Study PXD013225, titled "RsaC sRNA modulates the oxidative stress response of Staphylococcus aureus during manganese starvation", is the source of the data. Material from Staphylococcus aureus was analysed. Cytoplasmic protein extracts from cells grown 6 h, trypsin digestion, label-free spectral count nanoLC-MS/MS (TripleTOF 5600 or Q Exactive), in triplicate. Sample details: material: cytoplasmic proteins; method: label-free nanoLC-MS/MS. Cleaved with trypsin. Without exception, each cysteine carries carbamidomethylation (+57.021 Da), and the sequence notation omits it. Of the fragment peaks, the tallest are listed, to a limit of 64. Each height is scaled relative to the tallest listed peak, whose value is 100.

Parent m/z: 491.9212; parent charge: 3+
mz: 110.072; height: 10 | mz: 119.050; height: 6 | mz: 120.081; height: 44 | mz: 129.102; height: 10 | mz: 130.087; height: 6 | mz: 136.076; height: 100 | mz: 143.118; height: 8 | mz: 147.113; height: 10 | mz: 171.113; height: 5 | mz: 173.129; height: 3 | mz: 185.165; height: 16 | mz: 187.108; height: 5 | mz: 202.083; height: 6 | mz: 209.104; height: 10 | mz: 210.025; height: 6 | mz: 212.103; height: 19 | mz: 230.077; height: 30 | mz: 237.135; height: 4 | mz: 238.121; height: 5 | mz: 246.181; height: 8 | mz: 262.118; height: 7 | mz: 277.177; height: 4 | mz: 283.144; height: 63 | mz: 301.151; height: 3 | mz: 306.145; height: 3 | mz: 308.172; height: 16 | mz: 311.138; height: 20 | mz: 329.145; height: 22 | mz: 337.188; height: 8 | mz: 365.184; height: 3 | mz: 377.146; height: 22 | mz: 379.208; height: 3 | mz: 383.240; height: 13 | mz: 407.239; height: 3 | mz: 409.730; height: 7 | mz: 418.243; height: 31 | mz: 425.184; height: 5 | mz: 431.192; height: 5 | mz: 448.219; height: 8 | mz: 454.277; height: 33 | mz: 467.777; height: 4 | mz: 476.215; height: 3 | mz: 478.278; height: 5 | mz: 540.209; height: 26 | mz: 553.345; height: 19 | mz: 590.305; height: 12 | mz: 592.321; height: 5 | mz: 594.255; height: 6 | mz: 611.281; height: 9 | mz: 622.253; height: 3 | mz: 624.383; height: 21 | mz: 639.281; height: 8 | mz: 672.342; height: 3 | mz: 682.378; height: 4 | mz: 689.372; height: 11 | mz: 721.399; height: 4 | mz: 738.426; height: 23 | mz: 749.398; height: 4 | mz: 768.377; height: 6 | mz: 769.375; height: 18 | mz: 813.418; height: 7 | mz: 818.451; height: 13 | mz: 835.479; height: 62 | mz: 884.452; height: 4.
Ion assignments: y1 +K = 147.113 | y2 +V = 246.181 | y3 +H = 383.240 | y4 +A = 454.277 | y5 +V = 553.345 | y5^2+ = 277.177 | y6 +A = 624.383 | y7 +N = 738.426 | y8 +P = 835.479 | y8^2+ = 418.243 | y9^2+ +V = 467.777 | b2 +YF = 311.138 | b3 +N = 425.184 | b4 +D = 540.209 | b5 +V = 639.281 | y1-H2O = 129.102 | y1-NH3 = 130.087 | y7-NH3 = 721.399 | y8-NH3 = 818.451 | y8-NH3^2+ = 409.730 | b5-NH3 = 622.253 | a2 = 283.144 | a5 = 611.281 | internal AV-CO = 143.118 | internal AV = 171.113 | internal ND-CO = 202.083 | internal AH = 209.104 | internal PN = 212.103 | internal ND = 230.077 | internal HV = 237.135 | internal FN = 262.118 | internal VAH = 308.172 | internal NDV = 329.145 | internal FND = 377.146 | internal AVAH = 379.208 | internal VAHV = 407.239 | internal FNDV = 476.215 | internal PNAVAH = 590.305 | imm(H) = 110.072 | imm(F) = 120.081 | imm(Y) = 136.076
Top hit: YFNDVPNAVAHVK
Estimated probability: 0.99
Next best: none found
Modified residues: none; Formula: C68H100N18O19; Calculated mass: 1472.7412 Da; Share of listed intensity explained: 83%; Cleavages seen: 11 of 12; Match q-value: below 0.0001; Neutral mass: 1472.742 Da